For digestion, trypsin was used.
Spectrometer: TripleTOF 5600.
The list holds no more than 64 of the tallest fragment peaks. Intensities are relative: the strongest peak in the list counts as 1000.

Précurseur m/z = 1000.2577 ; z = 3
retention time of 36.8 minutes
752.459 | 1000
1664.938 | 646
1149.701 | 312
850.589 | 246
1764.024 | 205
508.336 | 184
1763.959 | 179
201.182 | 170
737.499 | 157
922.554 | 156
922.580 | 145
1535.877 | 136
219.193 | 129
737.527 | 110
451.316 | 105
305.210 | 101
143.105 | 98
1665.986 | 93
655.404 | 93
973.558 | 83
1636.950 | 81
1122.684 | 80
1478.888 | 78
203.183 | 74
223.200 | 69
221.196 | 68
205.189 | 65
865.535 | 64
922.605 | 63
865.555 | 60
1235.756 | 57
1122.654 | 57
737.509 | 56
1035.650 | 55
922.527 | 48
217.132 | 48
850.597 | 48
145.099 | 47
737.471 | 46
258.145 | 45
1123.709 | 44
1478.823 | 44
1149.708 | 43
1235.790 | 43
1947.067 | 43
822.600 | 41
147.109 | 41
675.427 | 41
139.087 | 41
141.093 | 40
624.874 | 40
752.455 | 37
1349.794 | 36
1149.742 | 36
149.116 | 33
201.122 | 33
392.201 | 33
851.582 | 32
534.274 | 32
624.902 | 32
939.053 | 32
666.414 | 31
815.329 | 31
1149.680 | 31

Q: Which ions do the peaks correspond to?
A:
y1: 451.316
y2: 508.336
y3: 655.404
y4: 752.459
y5: 865.535
y6: 922.554
y7: 1035.650
y8: 1122.684
y9: 1235.756
b1: 737.509
b2: 850.597
b5: 1149.708
b6 2+: 624.902
b7 2+: 675.427
b8: 1478.888
b9: 1535.877
b10: 1664.938
b11: 1764.024
b12 2+: 939.053
b7-H2O 2+: 666.414
b13-NH3: 1947.067
b13-H2O 2+: 973.558
a2: 822.600
internal VT: 201.122
internal SLG: 258.145

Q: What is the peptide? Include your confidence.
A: (+304.21)-K(+304.21)LPSDVTEGEVISLGLPFGK(+304.21) (0.99)

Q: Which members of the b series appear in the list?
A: b1, b2, b5, b6, b7, b8, b9, b10, b11 and b12.

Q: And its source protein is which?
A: Polypyrimidine tract-binding protein 1 (PTBP1, A0ABI8A651), residues 132 to 151.

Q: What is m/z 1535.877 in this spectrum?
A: It is b9 at m/z 1535.877: the first 9 residues (KLPSDVTEG), charge 1+.